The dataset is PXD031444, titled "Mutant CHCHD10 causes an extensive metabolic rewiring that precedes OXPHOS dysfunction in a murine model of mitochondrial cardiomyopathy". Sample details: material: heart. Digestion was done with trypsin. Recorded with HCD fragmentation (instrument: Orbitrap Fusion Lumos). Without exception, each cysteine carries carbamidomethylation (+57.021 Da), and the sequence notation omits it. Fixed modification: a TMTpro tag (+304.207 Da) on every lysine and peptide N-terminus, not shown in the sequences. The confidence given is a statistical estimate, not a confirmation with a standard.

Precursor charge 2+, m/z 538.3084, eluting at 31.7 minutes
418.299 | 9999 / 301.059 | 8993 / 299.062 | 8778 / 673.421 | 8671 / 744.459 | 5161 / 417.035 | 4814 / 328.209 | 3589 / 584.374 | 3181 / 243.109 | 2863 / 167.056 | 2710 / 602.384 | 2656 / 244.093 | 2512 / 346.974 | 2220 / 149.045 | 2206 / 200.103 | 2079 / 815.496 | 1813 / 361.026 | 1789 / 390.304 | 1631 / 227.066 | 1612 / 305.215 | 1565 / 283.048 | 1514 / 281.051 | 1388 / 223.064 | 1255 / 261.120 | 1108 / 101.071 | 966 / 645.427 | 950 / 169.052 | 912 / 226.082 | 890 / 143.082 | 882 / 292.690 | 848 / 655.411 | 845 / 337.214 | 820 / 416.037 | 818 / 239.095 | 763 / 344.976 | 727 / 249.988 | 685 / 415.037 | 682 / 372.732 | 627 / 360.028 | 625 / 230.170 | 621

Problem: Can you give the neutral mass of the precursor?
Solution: Evaluating 2 × (m/z − 1.00728) gives 1074.602 Da.

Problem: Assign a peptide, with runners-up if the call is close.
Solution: LPSAAAQN - 0.99

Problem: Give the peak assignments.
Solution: 101.07 is immonium Q | 243.11 is y2-H2O | 244.09 is y2-NH3 | 261.12 is y2 | 305.22 is whole tag | 390.30 is a1 | 418.30 is b1 | 584.37 is b3-H2O | 602.38 is b3 | 645.43 is a4 | 655.41 is b4-H2O | 673.42 is b4 | 744.46 is b5 | 815.50 is b6